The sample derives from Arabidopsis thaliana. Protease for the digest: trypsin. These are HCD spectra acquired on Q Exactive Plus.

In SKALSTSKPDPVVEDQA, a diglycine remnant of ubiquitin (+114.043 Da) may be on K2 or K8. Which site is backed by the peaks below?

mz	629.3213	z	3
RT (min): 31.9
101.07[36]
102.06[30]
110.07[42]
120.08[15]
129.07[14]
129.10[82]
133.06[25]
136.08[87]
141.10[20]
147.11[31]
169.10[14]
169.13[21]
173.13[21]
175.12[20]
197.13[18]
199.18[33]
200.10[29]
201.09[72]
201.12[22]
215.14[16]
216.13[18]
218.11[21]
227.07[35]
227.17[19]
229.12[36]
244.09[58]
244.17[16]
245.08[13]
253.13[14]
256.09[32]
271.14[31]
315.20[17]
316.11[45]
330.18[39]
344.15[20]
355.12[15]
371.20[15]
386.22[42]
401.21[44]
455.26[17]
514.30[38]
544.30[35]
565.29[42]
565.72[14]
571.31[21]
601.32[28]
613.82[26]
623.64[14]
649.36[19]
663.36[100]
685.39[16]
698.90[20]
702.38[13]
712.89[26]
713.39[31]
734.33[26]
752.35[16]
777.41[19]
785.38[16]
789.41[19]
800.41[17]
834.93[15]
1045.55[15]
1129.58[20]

K2 carries the modification: SK[GG]ALSTSKPDPVVEDQA. K2 fits b2 at 330.18, b3 at 401.21 and b4 at 514.30; the alternative, K8, fails to.

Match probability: 99%
Peak identities: Q immonium = 101.07, E immonium = 102.06, y2-H2O = 200.10, y2-NH3 = 201.09, y2 = 218.11, y3-NH3 = 316.11, b2 = 330.18, int VED = 344.15, b3 = 401.21, b4 = 514.30, b10²⁺ = 565.29, b5 = 601.32, b11²⁺ = 613.82, precursor-NH3³⁺ = 623.64, b12²⁺ = 663.36, b6 = 702.38, b13²⁺ = 712.89, b13²⁺ iso1 = 713.39, b14²⁺ = 777.41, b7 = 789.41, b15²⁺ = 834.93, b10 = 1129.58